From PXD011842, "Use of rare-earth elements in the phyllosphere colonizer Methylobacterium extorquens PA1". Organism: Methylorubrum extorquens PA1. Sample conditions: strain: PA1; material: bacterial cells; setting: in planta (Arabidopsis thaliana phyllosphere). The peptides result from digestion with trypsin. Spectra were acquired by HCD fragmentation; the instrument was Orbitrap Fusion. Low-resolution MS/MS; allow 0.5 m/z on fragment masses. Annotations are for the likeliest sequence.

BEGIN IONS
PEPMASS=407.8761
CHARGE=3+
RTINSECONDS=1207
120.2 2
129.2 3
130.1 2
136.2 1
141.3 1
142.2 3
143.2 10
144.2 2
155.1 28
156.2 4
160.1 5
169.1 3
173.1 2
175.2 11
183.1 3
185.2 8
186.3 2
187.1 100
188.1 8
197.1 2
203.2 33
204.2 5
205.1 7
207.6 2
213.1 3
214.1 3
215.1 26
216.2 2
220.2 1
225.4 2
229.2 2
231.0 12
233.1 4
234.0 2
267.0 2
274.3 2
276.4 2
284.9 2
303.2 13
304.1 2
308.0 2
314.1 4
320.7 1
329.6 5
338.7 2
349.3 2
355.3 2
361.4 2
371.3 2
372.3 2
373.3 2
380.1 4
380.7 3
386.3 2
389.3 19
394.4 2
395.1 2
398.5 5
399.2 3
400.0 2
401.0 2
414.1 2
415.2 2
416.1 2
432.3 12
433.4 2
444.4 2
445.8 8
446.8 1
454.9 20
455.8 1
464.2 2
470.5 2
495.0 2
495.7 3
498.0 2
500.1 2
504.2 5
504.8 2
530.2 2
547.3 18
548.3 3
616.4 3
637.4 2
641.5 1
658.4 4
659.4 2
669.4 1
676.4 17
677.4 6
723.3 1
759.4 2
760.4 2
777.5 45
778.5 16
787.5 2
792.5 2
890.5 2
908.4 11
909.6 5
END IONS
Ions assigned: 175.2: y1, 303.2: y2, 432.3: y3, 547.3: y4, 676.4: y5, 777.5: y6, 389.3: y6++, 908.4: y7, 454.9: y7++, 215.1: b2, 197.1: b2-H2O, 187.1: a2, 433.4: y3 iso1, 548.3: y4 iso1, 677.4: y5 iso1, 778.5: y6 iso1, 909.6: y7 iso1
Best candidate: TLVMTEDEKR (99%)
PTMs: none
Formula: C50H88N14O19S
Cleavages seen: 8 of 9
Source protein: ATP-dependent zinc metalloprotease FtsH (ftsH, A0A1S1P8X0)